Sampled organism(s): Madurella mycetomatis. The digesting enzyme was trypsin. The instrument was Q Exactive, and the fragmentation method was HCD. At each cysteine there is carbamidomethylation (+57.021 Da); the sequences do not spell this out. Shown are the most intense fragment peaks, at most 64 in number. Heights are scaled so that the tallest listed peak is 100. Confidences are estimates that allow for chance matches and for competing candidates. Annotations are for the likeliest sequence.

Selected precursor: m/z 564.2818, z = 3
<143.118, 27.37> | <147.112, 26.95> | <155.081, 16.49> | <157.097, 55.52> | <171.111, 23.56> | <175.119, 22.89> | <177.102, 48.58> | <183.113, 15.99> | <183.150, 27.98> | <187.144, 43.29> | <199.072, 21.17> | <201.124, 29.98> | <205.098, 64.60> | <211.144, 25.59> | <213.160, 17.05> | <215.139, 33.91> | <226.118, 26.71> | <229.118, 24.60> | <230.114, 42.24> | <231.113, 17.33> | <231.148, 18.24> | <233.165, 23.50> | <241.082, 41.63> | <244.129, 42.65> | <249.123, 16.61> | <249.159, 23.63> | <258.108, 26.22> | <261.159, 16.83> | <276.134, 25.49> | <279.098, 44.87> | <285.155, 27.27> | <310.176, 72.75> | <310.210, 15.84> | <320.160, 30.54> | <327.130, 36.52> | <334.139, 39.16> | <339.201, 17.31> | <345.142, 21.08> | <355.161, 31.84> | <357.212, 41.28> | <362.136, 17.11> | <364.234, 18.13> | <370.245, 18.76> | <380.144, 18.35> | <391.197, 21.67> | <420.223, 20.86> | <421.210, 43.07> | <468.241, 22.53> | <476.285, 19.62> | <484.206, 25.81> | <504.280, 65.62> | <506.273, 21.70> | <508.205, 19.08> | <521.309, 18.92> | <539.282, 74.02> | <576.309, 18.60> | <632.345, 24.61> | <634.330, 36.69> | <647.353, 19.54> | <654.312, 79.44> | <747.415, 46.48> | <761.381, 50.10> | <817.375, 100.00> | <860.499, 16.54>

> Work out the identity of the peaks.
  147.11 y1
  310.18 y2
  539.28 y4
  654.31 y5
  817.38 y6
  244.13 b2
  357.21 b3
  504.28 b4
  632.35 b5
  761.38 b6
  420.22 y3-H2O
  421.21 y3-NH3
  226.12 b2-H2O
  339.20 b3-H2O
  476.29 a4
  327.13 internal DTQ-H2O
  345.14 internal DTQ
  362.14 internal YDT-H2O
  380.14 internal YDT
  508.21 internal YDTQ

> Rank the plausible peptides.
KDIFQELYDTQYK 0.99

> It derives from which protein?
Isocitrate dehydrogenase [NADP] (MMYC01_201908, A0A175WCF3), residues 282 to 294.